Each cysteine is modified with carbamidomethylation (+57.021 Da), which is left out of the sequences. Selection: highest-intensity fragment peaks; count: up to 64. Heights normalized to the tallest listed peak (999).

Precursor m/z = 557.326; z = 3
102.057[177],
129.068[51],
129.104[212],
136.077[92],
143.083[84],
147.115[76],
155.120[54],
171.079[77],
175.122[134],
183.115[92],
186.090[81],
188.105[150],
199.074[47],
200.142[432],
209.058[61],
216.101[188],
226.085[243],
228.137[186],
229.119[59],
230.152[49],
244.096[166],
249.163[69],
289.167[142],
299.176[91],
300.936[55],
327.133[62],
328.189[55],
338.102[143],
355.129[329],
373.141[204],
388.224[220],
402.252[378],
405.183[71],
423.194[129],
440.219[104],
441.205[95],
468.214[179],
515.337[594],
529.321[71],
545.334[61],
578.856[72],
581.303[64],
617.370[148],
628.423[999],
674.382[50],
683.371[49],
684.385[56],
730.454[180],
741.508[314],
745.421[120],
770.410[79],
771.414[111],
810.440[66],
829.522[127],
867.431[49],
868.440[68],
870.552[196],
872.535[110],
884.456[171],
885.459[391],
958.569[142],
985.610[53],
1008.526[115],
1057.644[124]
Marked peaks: 102.057 immonium E, 129.104 y1-18, 147.115 y1, 188.105 a2, 199.074 b2-17, 216.101 b2, 388.224 y4, 529.321 y10^2+, 578.856 y11^2+, 617.370 y6, 730.454 y7, 829.522 y8, 958.569 y9, 1057.644 y10
Top candidate: NTANIVVEVITKPGSK
ID confidence: 0.90
Modifications: none; Molecular formula: C73H128N20O24; Intensity explained: 20%; Cleavages seen: 9 of 15; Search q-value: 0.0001; From protein: Fe-S cluster assembly protein SufD (sufD, A0AAW9JWN3); Precursor neutral mass: 1668.956 Da

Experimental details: Sample details: material: bacterial cells; medium: meat simulation medium; time: exponential growth phase. The digesting enzyme was trypsin. Instrument used: Q Exactive HF-X. Fragmentation used: HCD.